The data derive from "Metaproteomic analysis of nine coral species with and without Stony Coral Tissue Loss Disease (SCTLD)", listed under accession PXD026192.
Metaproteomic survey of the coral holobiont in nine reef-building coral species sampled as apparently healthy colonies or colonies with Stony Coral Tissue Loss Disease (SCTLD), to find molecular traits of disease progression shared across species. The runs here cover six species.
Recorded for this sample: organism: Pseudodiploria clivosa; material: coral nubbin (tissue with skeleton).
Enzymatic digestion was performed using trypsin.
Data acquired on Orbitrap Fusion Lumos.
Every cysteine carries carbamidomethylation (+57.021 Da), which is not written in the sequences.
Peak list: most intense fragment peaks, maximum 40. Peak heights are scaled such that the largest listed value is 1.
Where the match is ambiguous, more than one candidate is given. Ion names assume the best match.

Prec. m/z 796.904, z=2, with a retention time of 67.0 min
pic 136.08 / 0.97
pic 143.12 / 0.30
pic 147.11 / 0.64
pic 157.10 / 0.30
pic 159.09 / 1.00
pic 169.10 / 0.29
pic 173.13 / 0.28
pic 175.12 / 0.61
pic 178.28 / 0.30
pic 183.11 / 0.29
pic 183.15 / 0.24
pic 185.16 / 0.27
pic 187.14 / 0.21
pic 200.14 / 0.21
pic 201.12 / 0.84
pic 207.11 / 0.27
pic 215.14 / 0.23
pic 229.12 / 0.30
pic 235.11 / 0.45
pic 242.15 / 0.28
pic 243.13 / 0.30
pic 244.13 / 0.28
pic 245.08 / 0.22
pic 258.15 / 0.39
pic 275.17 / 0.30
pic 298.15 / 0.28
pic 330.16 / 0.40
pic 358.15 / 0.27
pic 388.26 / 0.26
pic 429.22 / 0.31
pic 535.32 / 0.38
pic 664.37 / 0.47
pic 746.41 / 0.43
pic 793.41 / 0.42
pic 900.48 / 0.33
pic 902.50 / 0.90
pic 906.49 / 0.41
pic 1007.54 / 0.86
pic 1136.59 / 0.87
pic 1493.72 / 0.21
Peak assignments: y1 at 147.11; y2 at 275.17; y3 at 388.26; y4 at 535.32; y5 at 664.37; y6 at 793.41; y7 at 906.49; y8 at 1007.54; y9 at 1136.59; y13 at 1493.72; b2 at 157.10; y2-17 at 258.15; int GGGW at 358.15; imm W at 159.09
Best match: VGGGWETLEEFLQK, 0.99
Elemental formula: C73H109N17O23 | Backbone bonds with an ion: 11 of 13 | Neutral mass: 1591.793 Da